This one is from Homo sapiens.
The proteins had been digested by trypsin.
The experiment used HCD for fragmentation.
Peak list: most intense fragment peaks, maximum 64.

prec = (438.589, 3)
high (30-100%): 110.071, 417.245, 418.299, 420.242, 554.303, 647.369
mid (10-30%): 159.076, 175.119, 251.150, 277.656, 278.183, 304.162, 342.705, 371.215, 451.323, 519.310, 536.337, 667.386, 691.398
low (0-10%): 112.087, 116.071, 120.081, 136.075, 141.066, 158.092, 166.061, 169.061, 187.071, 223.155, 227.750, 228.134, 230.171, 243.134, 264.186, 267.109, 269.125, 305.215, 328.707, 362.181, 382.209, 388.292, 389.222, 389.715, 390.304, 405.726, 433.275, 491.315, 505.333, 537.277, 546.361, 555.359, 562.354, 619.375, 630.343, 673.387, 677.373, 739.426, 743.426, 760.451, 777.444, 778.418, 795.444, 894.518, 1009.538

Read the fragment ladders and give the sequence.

At charge 3+, a precursor m/z of 438.589 gives a neutral mass of 1312.745 Da.

The y series goes from the C-terminus, and its starting value is water plus a proton (19.018):
y1 175.119: +156.101 = R
y2 304.162: +129.043 = E
y3 417.245: +113.083 = L/I
y4 554.303: +137.058 = H
y5 667.386: +113.083 = L/I
y6 795.444: +128.058 = Q
y7 894.518: +99.074 = V
Step from the last y ion to MH+: 419.23 = D with the terminal +304.21

The b series is read from the N-terminus and starts from a proton (1.007):
b1 420.242: +419.235 = D with the terminal +304.21
b2 519.310: +99.068 = V
b3 647.369: +128.059 = Q
b4 760.451: +113.082 = L/I

The peptide that matches is [+304.2071]-DVQLHLER, with a calculated mass of 1312.742 Da. Telling L from I takes more than these masses.

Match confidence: almost certain
Assignments: 175.12 is y1; 304.16 is y2; 417.25 is y3; 554.30 is y4; 277.66 is y4++; 667.39 is y5; 795.44 is y6; 894.52 is y7; 420.24 is b1; 519.31 is b2; 647.37 is b3; 760.45 is b4; 158.09 is y1-NH3; 537.28 is y4-NH3; 778.42 is y6-NH3; 389.22 is y6-H2O++; 389.72 is y6-NH3++; 630.34 is b3-NH3; 743.43 is b4-NH3; 491.32 is a2; 619.38 is a3; 223.16 is internal LH-CO; 228.13 is internal VQ; 243.13 is internal LE; 251.15 is internal LH; 110.07 is imm. H; 112.09 is imm. R-NH3; 305.22 is cleaved tag